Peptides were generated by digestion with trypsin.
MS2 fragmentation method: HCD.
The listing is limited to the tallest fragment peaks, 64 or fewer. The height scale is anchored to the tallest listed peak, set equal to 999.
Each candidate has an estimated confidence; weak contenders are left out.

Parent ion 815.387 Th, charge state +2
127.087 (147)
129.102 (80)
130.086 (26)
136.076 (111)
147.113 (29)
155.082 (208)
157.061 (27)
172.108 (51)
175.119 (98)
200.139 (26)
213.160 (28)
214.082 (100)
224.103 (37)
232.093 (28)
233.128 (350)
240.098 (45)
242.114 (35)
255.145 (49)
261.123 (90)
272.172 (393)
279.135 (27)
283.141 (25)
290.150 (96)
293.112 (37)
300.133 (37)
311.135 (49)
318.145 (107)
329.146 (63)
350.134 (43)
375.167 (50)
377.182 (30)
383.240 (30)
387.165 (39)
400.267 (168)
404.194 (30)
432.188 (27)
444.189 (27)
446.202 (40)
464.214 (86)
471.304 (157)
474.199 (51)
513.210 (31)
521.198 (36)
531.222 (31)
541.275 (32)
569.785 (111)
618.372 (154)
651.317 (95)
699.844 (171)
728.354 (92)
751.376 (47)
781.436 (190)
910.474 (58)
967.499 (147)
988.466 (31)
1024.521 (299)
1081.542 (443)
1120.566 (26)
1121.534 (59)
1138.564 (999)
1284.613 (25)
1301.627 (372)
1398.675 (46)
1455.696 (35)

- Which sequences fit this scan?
  1. SSGPYGGGGQ(+0.98)YFAKPR, 99%

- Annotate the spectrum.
  127.087: internal GP-CO; 136.076: immonium Y; 155.082: internal GP; 157.061: b2-H2O; 175.119: y1; 200.139: internal AK; 214.082: b3-H2O; 224.103: internal SGP-H2O; 232.093: b3; 233.128: internal PY-CO; 242.114: internal SGP; 255.145: y2-NH3; 261.123: internal PY; 272.172: y2; 293.112: internal Q(+0.98)Y; 311.135: b4-H2O; 318.145: internal GPY; 329.146: b4; 350.134: internal GQ(+0.98)Y; 375.167: internal GPYG; 383.240: y3-NH3; 400.267: y3; 432.188: internal PYGGG; 471.304: y4; 474.199: b5-H2O; 531.222: b6-H2O; 541.275: y10(2+); 569.785: y11(2+); 618.372: y5; 651.317: y12(2+); 699.844: y13(2+); 728.354: y14(2+); 781.436: y6; 910.474: y7; 967.499: y8; 1024.521: y9; 1081.542: y10; 1121.534: y11-NH3; 1138.564: y11; 1301.627: y12; 1398.675: y13; 1455.696: y14

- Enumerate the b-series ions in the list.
  b3 and b4.

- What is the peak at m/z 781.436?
  You are looking at y6 at m/z 781.436, which corresponds to the last 6 residues (YFAKPR), charge 1+.